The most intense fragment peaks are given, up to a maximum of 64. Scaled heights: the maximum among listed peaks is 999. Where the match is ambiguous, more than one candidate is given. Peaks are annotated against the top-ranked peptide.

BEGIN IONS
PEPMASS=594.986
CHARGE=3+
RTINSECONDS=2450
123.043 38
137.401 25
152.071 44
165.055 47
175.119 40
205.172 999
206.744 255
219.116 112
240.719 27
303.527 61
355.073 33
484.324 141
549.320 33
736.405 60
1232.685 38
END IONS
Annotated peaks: 175.119 y1, 484.324 y4, 736.405 y6, 219.116 a2
Top hit: M[Oxidation]VDSIASTLIHDPVIR (prob. 60%)

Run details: The sample was sourced from Pyrococcus furiosus. Proteins were cut into peptides with trypsin. MS/MS acquired on Q Exactive HF.